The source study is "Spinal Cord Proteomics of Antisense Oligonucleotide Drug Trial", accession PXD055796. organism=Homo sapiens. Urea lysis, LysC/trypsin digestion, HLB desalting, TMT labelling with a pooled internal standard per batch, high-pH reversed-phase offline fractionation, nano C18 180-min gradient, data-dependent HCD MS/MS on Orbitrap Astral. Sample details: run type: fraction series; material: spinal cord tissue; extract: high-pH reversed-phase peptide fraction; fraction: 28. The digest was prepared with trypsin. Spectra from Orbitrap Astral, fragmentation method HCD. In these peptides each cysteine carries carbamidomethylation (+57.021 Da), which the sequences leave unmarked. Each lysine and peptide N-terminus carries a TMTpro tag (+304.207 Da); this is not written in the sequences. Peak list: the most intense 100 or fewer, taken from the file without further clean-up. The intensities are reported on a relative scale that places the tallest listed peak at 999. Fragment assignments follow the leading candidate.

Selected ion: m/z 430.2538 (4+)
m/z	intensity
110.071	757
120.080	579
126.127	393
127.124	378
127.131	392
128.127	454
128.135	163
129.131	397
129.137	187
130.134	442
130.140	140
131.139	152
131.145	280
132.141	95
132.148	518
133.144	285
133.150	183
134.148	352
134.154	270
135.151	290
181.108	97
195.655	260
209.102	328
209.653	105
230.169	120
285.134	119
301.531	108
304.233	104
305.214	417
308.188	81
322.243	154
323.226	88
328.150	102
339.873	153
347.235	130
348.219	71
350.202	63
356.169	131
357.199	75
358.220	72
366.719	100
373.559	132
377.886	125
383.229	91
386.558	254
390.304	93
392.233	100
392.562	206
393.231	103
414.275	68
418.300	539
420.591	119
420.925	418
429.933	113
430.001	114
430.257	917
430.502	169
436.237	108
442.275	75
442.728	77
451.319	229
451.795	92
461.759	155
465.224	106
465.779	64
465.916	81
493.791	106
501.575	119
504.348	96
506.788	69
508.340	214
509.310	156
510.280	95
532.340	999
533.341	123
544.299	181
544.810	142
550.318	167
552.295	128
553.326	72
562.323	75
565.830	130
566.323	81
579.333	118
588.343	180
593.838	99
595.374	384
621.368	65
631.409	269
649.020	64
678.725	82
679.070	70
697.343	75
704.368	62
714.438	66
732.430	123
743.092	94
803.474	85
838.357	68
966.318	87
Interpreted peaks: 451.319 y1 +K; 508.340 y2 +G; 595.374 y3 +S; 732.430 y4 +H; 366.719 y4²⁺; 803.474 y5 +A; 544.299 y7²⁺ +FH; 593.838 y8²⁺ +V; 418.300 b1 +I; 532.340 b2 +N; 631.409 b3 +V; 493.791 b6²⁺ +FHA; 562.323 b7²⁺ +H; 393.231 y5-H2O²⁺; 461.759 y6-H2O²⁺; 390.304 a1; 504.348 a2; 430.257 precursor⁴⁺; 356.169 internal FHA; 110.071 immonium H; 120.080 immonium F; 305.214 intact tag; 126.127 tag reporter; 127.124 tag reporter; 127.131 tag reporter; 128.127 tag reporter; 128.135 tag reporter; 129.131 tag reporter; 129.137 tag reporter; 130.134 tag reporter; 130.140 tag reporter; 131.139 tag reporter; 131.145 tag reporter; 132.141 tag reporter; 132.148 tag reporter; 133.144 tag reporter; 133.150 tag reporter; 134.148 tag reporter; 134.154 tag reporter; 135.151 tag reporter; 533.341 b2 isotope
Suggested sequence: INVFHAHSGK
Confidence: confident, 99%
Calculated mass: 1716.9921 Da
Explained intensity: 64%
Protein match: Protein S100-A1 (S100A1, P23297)
Taxon: Homo sapiens
Measured neutral mass: 1716.986 Da
Specificity: one end was not made by the enzyme